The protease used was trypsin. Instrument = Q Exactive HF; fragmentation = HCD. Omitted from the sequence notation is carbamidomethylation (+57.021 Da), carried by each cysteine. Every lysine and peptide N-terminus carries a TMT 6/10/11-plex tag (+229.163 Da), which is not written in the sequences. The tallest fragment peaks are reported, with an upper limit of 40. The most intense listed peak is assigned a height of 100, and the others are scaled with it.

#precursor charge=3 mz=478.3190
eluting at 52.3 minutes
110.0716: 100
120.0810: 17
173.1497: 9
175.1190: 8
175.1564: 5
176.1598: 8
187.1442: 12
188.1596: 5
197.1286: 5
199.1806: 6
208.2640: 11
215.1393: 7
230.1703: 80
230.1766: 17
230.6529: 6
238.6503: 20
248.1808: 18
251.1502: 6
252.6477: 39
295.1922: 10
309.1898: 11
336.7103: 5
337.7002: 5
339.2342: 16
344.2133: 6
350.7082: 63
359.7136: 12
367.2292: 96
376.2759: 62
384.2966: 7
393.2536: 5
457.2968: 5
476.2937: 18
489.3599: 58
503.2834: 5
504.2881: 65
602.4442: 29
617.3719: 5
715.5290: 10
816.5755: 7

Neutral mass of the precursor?
1431.935 Da, obtained as 3 × (m/z − 1.00728).

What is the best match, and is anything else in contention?
HHLTLLLK
Match confidence: almost certain, 99%

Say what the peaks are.
immonium H 110.07, int. LT-CO 187.14, int. LT-H2O 197.13, int. LT 215.14, intact tag 230.17, int. HL 251.15, b(2)++ 252.65, b(3)++ 309.19, a(1)+ 339.23, b(4)-H2O++ 350.71, b(4)++ 359.71, b(1)+ 367.23, y(1)+ 376.28, a(2)+ 476.29, y(2)+ 489.36, b(2)+ 504.29, y(3)+ 602.44, b(3)+ 617.37, y(4)+ 715.53, y(5)+ 816.58

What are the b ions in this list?
b1, b2, b3 and b4.

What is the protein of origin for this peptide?
Nuclear receptor-binding protein (NRBP1, Q9UHY1), residues 460 to 467.

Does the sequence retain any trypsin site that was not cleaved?
No.

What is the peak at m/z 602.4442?
Ion y(3)+ is the peak at m/z 602.4442: the last 3 residues (LLK), charge 1+.